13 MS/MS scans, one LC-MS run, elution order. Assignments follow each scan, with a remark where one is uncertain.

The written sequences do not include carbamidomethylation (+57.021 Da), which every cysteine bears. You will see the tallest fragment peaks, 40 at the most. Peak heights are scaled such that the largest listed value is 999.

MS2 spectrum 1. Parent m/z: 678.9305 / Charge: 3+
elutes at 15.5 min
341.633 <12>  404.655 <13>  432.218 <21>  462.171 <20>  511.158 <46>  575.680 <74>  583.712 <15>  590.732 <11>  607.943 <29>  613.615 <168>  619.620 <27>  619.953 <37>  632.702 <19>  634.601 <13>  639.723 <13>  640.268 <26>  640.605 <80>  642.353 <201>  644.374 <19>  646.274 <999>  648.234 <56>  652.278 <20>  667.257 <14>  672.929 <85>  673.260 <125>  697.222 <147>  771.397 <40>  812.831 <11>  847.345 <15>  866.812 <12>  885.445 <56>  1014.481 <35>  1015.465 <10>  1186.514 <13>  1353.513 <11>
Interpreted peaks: b5^2+ at 341.633 | b7-H3PO4^2+ at 404.655 | y3 at 432.218 | b8-H3PO4^2+ at 462.171 | b8^2+ at 511.158 | b9^2+ at 575.680 | b10-H3PO4^2+ at 583.712 | b10^2+ at 632.702 | y5 at 642.353 | prec-H3PO4^3+ at 646.274 | b11-H3PO4^2+ at 648.234 | prec-H2O^3+ at 672.929 | prec-NH3^3+ at 673.260 | b11^2+ at 697.222 | y6 at 771.397 | y13^2+ at 812.831 | y14-H3PO4^2+ at 847.345 | y7 at 885.445 | y8 at 1014.481 | y11 at 1353.513
Best hit: SRS[+79.9663]RDS[+79.9663]GDENEPIQER (0.80) or S[+79.9663]RSRDS[+79.9663]GDENEPIQER (0.15)
The site of the modification is ambiguous.

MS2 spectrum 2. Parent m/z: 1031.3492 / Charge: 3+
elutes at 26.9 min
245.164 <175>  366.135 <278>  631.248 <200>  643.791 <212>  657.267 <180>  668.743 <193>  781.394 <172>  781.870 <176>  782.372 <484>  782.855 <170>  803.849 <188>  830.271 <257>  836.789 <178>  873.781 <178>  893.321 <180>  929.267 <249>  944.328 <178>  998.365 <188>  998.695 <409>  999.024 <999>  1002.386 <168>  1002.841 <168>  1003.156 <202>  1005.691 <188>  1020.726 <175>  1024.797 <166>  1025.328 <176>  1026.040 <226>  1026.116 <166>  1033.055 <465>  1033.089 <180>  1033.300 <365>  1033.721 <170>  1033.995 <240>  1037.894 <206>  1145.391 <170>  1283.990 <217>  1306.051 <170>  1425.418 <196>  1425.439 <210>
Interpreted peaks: b14^2+ at 830.271 | b16^2+ at 944.328 | prec-H3PO4^3+ at 998.695 | prec-H3PO4^3+ isotope at 999.024 | prec-H2O^3+ at 1025.328
Best hit: HNQGDS[+79.9663]DDDVEETHPMDGNDSDY[+79.9663]DPK (0.15) or HNQGDS[+79.9663]DDDVEETHPMDGNDS[+79.9663]DYDPK (0.15) or HNQGDSDDDVEET[+79.9663]HPMDGNDS[+79.9663]DYDPK (0.10)
The site of the modification is ambiguous.

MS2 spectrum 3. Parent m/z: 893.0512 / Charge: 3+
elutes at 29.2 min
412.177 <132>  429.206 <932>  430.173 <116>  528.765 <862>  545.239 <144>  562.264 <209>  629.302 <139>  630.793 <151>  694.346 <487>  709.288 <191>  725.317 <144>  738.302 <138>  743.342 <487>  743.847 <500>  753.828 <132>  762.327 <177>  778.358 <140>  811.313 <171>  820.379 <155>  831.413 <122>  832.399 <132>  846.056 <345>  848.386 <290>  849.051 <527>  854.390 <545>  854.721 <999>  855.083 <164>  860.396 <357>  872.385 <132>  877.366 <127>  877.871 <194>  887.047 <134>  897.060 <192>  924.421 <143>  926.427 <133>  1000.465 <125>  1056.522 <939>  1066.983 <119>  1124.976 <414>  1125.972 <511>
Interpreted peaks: y4-NH3 at 412.177 | y4 at 429.206 | int(PQGM[+15.9949]) at 430.173 | y10^2+ at 528.765 | b5-NH3 at 545.239 | b5 at 562.264 | y12^2+ at 630.793 | y7 at 694.346 | b6 at 725.317 | y14^2+ at 743.342 | y14^2+ isotope at 743.847 | b7-H2O at 778.358 | y8 at 831.413 | prec-H3PO4^3+ at 860.396 | y16^2+ at 877.366 | y16^2+ isotope at 877.871 | prec-H2O^3+ at 887.047 | b8 at 924.421 | y10 at 1056.522 | b20^2+ at 1124.976
Best hit: QQAAYYAQTS[+79.9663]PQGM[+15.9949]PQHPPAPQGQ (0.80) or QQAAYYAQT[+79.9663]SPQGM[+15.9949]PQHPPAPQGQ (0.10)
The site of the modification is ambiguous.

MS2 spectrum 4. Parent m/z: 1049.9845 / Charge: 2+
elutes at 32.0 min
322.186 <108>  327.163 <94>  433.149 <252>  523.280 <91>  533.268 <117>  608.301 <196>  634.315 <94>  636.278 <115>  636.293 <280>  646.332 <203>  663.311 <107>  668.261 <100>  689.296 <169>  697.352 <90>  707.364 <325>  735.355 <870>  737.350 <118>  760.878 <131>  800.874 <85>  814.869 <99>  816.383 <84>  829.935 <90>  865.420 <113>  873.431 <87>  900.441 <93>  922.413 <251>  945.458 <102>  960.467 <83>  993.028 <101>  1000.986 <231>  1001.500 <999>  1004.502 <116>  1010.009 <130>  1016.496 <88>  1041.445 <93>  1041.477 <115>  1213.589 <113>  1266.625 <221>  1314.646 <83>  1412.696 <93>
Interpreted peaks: a7 at 608.301 | b7 at 636.293 | y5 at 646.332 | a8 at 707.364 | b8 at 735.355 | y14^2+ at 800.874 | y16-H3PO4^2+ at 829.935 | y8-H3PO4 at 900.441 | prec-H3PO4^2+ at 1000.986 | b11 at 1004.502 | prec-NH3^2+ at 1041.477 | y12-H3PO4 at 1266.625
Best hit: GPGMGVHVPATPQGS[+79.9663]PMKDR (0.90)

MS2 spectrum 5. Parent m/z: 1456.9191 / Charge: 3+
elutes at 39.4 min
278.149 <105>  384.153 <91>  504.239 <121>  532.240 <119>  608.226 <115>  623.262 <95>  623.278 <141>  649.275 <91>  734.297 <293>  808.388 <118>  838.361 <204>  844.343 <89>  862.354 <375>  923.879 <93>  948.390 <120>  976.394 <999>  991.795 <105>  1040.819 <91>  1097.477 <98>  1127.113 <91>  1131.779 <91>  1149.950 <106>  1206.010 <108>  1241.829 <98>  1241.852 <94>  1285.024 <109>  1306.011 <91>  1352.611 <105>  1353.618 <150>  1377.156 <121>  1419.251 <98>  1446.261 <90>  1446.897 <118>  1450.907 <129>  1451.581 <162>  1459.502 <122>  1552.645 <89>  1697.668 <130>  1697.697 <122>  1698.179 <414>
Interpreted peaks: y2 at 278.149 | b5 at 532.240 | y5 at 623.278 | b7 at 734.297 | y7 at 838.361 | b8-H2O at 844.343 | b8 at 862.354 | b9 at 976.394 | y22^2+ at 1306.011 | b13-H2O at 1352.611 | b13-H2O isotope at 1353.618 | prec-H2O^3+ at 1450.907
Best hit: [-17.0265]-QSGLYDSQNPPTVNNCAQDRES[+79.9663]PDGSYTEEQSQESEMK (0.30) or [-17.0265]-QSGLYDSQNPPTVNNCAQDRESPDGSY[+79.9663]TEEQSQESEMK (0.10) or [-17.0265]-QSGLYDSQNPPTVNNCAQDRESPDGS[+79.9663]YTEEQSQESEMK (0.10) or [-17.0265]-QSGLYDSQNPPTVNNCAQDRESPDGSYT[+79.9663]EEQSQESEMK (0.05)
The site of the modification is ambiguous.

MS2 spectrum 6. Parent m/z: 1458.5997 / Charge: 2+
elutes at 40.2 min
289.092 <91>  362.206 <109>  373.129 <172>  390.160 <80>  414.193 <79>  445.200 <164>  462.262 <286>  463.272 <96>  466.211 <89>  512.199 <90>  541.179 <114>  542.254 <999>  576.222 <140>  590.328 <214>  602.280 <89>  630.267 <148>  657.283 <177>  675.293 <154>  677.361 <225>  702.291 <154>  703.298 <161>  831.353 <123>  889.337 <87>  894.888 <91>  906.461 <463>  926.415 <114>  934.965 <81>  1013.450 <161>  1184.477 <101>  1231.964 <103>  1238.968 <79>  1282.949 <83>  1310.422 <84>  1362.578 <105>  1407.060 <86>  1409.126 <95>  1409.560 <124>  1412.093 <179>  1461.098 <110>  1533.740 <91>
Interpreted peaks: b4-NH3 at 373.129 | b4 at 390.160 | int(TQSQ) at 445.200 | y4 at 462.262 | b6 at 576.222 | y5 at 590.328 | b7-H2O at 657.283 | b7 at 675.293 | y6 at 677.361 | b9-H3PO4 at 831.353 | y8 at 906.461 | y14 at 1533.740
Best hit: SQSSEGVSS[+79.9663]LSSS[+79.9663]PSNSLETQSQSLSR (0.20) or SQSSEGVSSLSS[+79.9663]S[+79.9663]PSNSLETQSQSLSR (0.15) or SQSSEGVSSLS[+79.9663]SS[+79.9663]PSNSLETQSQSLSR (0.10) or SQSSEGVS[+79.9663]SLSSS[+79.9663]PSNSLETQSQSLSR (0.10)
The site of the modification is ambiguous.

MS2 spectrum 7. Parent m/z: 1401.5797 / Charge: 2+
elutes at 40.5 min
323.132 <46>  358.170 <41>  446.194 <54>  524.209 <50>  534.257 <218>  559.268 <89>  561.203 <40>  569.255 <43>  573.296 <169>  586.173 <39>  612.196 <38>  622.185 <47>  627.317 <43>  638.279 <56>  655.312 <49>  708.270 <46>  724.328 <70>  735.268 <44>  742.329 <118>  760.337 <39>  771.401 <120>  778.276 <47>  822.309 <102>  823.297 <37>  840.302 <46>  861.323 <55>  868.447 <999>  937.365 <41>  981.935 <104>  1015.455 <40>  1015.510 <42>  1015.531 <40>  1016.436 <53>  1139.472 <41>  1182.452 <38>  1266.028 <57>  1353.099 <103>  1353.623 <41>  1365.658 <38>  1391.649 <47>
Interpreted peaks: y3-NH3 at 358.170 | int(PSSSLS) at 559.268 | y5 at 573.296 | b6-H2O at 622.185 | b7-H3PO4 at 655.312 | b7-H2O at 735.268 | b8-H3PO4 at 742.329 | y7 at 771.401 | b8-H2O at 822.309 | b8-NH3 at 823.297 | b8 at 840.302 | y8 at 868.447 | b9 at 937.365 | y20^2+ at 981.935 | y9 at 1015.531 | y21-H2O^2+ at 1016.436 | y13 at 1391.649
Best hit: NS[+79.9663]PSSSLSPGSGGTDSDSSFPPTPTAER (0.55) or NSPS[+79.9663]SSLSPGSGGTDSDSSFPPTPTAER (0.15) or NSPSS[+79.9663]SLSPGSGGTDSDSSFPPTPTAER (0.10) or NSPSSS[+79.9663]LSPGSGGTDSDSSFPPTPTAER (0.05)
The site of the modification is ambiguous.

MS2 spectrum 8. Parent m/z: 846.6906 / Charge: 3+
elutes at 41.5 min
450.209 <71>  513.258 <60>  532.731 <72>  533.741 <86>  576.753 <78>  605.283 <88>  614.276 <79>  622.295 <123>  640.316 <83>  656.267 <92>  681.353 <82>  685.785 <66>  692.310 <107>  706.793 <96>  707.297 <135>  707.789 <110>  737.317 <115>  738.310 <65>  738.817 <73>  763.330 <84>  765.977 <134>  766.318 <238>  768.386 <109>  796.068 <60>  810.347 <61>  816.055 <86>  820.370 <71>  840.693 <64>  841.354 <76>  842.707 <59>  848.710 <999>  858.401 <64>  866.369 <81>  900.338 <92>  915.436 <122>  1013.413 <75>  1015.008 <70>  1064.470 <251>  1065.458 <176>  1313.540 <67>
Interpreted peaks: y4 at 450.209 | y10^2+ at 532.731 | y6-NH3 at 605.283 | b11^2+ at 614.276 | y6 at 622.295 | y12^2+ at 656.267 | b12-NH3^2+ at 685.785 | y13^2+ at 706.793 | y13^2+ isotope at 707.297 | y7 at 737.317 | y14^2+ at 763.330 | prec-H2O^3+ at 840.693 | y8 at 866.369 | b8 at 900.338 | b9-H3PO4 at 915.436 | b9 at 1013.413 | y10 at 1064.470
Best hit: SLSKS[+79.9663]DSDLLTCSPTEDATMGSR (0.25) or SLS[+79.9663]KSDSDLLTCSPTEDATMGSR (0.25) or S[+79.9663]LSKSDSDLLTCSPTEDATMGSR (0.20) or SLSKSDS[+79.9663]DLLTCSPTEDATMGSR (0.15)
The site of the modification is ambiguous.

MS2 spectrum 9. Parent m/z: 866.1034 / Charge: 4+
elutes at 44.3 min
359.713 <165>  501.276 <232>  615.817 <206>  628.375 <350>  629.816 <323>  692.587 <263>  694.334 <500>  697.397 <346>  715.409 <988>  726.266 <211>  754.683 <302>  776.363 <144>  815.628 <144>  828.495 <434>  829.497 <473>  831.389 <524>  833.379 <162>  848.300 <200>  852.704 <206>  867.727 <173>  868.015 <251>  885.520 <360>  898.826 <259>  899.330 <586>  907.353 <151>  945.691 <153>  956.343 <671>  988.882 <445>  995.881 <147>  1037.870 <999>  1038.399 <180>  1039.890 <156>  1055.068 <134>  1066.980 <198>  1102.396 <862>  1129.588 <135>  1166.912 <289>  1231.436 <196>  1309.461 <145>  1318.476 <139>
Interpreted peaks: b6 at 628.375 | b12^2+ at 629.816 | b13^2+ at 694.334 | b7-H2O at 697.397 | b7 at 715.409 | y12^2+ at 726.266 | b8 at 828.495 | b15^2+ at 833.379 | y14^2+ at 848.300 | b9 at 885.520 | y15^2+ at 898.826 | y16-H3PO4^2+ at 907.353 | y16^2+ at 956.343 | y17-H3PO4^2+ at 988.882 | y17^2+ at 1037.870 | y9-H3PO4 at 1038.399 | y18^2+ at 1102.396 | b11 at 1129.588 | y19^2+ at 1166.912 | y20^2+ at 1231.436
Best hit: GVKPVFSIGDEEEYDTDEIDSSSM[+15.9949]S[+79.9663]DDDRK (0.40) or GVKPVFSIGDEEEYDTDEIDSSS[+79.9663]M[+15.9949]SDDDRK (0.25) or GVKPVFSIGDEEEYDTDEIDSS[+79.9663]SM[+15.9949]SDDDRK (0.15) or GVKPVFSIGDEEEYDTDEIDS[+79.9663]SSM[+15.9949]SDDDRK (0.10)
The site of the modification is ambiguous.

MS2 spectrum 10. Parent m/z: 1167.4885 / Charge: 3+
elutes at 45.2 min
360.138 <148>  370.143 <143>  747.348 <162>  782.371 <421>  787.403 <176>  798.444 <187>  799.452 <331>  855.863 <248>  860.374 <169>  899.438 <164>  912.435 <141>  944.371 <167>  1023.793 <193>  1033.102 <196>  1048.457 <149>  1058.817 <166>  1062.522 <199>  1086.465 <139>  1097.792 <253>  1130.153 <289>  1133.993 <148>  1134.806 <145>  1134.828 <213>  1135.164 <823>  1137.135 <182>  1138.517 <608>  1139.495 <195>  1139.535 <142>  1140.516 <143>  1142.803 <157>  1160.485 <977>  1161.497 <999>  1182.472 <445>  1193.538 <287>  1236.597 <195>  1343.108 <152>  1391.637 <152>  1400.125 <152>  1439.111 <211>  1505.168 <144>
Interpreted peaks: b3 at 360.138 | y15^2+ at 855.863 | prec-H3PO4^3+ at 1134.828 | prec-H3PO4^3+ isotope at 1135.164 | prec-H2O^3+ at 1161.497 | y23-H3PO4^2+ at 1236.597 | y25^2+ at 1400.125
Best hit: TEEVQDDNWGETTTAITGTSEHSIS[+79.9663]QEDIAR (0.35) or TEEVQDDNWGETTTAITGTSEHS[+79.9663]ISQEDIAR (0.15)
The site of the modification is ambiguous.

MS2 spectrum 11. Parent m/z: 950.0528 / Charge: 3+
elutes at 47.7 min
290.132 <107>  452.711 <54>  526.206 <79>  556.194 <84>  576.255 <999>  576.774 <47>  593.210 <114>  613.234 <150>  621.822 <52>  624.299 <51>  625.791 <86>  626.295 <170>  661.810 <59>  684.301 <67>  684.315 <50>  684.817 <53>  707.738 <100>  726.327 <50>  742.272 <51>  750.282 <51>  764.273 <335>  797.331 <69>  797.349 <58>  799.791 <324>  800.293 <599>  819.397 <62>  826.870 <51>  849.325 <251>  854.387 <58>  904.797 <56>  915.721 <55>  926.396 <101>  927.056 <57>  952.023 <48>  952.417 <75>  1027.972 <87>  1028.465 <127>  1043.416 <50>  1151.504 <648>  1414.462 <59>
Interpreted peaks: y4 at 526.206 | b5 at 556.194 | y10^2+ at 576.255 | y5 at 613.234 | y11^2+ at 625.791 | b12^2+ at 707.738 | y6 at 726.327 | b13^2+ at 764.273 | y7 at 797.349 | b14^2+ at 799.791 | b14^2+ isotope at 800.293 | b15^2+ at 849.325 | y8 at 926.396 | y10 at 1151.504 | b12 at 1414.462
Best hit: [-17.0265]-QENSNACHEMDDIAVPQEALSSS[+79.9663]PR (0.65) or [-17.0265]-QENSNACHEMDDIAVPQEALSS[+79.9663]SPR (0.20) or [-17.0265]-QENSNACHEMDDIAVPQEALS[+79.9663]SSPR (0.05)
The site of the modification is ambiguous.

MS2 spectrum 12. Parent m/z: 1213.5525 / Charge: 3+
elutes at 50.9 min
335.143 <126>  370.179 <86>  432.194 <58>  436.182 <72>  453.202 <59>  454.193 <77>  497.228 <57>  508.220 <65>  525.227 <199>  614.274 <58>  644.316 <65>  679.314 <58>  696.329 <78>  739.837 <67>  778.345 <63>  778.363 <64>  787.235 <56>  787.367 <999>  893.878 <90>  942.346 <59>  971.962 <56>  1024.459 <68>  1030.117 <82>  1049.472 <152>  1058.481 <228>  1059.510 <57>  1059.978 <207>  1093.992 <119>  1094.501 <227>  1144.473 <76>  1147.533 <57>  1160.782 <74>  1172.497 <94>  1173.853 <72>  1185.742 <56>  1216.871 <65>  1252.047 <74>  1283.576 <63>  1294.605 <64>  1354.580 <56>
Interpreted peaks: y2 at 335.143 | y12-H2O^2+ at 644.316 | y16-H2O^2+ at 778.363 | y16^2+ at 787.367 | y22-H2O^2+ at 1049.472 | y22^2+ at 1058.481 | y23^2+ at 1093.992 | y23^2+ isotope at 1094.501
Best hit: LAS[+79.9663]PSGSTSSGLEVVAPEGTSAPGGGPGTLDDSATICR (0.15) or LASPSGSTSSGLEVVAPEGTSAPGGGPGTLDDS[+79.9663]ATICR (0.10) or LASPSGS[+79.9663]TSSGLEVVAPEGTSAPGGGPGTLDDSATICR (0.05) or LASPSGSTS[+79.9663]SGLEVVAPEGTSAPGGGPGTLDDSATICR (0.05)
The site of the modification is ambiguous.

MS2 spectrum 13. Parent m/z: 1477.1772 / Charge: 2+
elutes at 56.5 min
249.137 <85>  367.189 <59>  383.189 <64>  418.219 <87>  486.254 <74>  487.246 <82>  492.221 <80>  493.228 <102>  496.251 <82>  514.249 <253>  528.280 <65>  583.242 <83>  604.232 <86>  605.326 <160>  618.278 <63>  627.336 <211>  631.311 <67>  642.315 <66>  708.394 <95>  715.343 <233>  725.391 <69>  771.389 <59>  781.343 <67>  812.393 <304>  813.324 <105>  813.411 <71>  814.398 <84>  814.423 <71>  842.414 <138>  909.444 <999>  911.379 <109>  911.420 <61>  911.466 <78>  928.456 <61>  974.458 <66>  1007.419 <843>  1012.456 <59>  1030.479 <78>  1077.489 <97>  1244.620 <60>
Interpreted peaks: a5 at 486.254 | y5-H3PO4 at 487.246 | b5 at 514.249 | int(PES[+79.9663]PI) at 604.232 | b6 at 627.336 | y7-H3PO4 at 715.343 | y8-H3PO4 at 812.393 | y7 at 813.324 | a8 at 814.423 | b8 at 842.414 | y9-H3PO4 at 909.444 | y9 at 1007.419 | b10 at 1030.479 | b12 at 1244.620
Best hit: EAEALLQSMGLTPES[+79.9663]PIVPPPMS[+79.9663]PSSK (0.60) or EAEALLQSMGLT[+79.9663]PESPIVPPPMS[+79.9663]PSSK (0.15) or EAEALLQSMGLTPES[+79.9663]PIVPPPMSPSS[+79.9663]K (0.05)
The site of the modification is ambiguous.

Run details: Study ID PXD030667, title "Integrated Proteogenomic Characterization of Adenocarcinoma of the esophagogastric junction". Taxonomy: Homo sapiens. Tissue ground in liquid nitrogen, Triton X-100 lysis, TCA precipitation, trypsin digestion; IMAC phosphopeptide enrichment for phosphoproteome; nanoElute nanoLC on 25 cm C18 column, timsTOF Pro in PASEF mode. Digestion was done with trypsin.